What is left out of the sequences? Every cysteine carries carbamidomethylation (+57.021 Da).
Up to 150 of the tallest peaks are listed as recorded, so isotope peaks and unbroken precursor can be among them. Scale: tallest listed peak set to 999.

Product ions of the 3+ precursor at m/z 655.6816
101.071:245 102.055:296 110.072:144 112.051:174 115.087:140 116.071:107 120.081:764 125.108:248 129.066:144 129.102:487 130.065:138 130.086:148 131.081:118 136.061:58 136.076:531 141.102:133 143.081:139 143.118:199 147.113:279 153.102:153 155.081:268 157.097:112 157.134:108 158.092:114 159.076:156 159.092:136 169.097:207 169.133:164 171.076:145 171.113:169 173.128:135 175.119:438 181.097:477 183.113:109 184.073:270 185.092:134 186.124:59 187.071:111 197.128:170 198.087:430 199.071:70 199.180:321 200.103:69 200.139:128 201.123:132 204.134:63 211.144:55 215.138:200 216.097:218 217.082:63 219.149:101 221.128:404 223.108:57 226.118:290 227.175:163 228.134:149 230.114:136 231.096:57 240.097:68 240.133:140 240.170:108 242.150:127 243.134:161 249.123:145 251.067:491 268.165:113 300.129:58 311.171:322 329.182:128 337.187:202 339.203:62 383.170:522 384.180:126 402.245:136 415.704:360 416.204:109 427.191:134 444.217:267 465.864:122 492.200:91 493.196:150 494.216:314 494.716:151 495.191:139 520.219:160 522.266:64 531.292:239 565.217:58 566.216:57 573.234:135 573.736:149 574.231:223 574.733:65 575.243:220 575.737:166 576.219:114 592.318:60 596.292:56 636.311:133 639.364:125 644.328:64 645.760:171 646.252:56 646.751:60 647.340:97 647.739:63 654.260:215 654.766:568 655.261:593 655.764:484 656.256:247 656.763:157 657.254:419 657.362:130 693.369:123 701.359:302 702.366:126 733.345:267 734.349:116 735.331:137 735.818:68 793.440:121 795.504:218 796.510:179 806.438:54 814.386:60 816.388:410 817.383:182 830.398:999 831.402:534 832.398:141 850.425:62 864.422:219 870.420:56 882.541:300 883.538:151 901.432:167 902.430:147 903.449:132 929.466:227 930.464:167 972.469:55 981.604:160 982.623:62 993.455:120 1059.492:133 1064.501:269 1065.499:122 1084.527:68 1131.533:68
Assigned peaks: 175.119 y1, 402.245 y3, 733.345 y6, 830.398 y7, 415.704 y7²⁺, 901.432 y8, 972.469 y9, 1059.492 y10, 227.175 b2, 639.364 b6, 793.440 b8, 158.092 y1-NH3, 199.180 a2, 102.055 imm E, 416.204 y7²⁺ M+1, 734.349 y6 M+1, 831.402 y7 M+1, 832.398 y7 M+2, 902.430 y8 M+1
Sequences that fit:
1. LLSEPVPGISAAPSEDNLR - 99%
Theoretical neutral mass: 1964.0215 Da
Error: +0.8 ppm
Source protein: UBC core domain-containing protein (D9Q98_001829, A0A9D4TVH9)
Protein positions: 17-35
Organism: Chlorella vulgaris

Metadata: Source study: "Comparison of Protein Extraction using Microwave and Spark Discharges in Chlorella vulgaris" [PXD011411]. organism=Chlorella vulgaris. Digest: trypsin. Mass spectrometer Q Exactive, fragmentation HCD.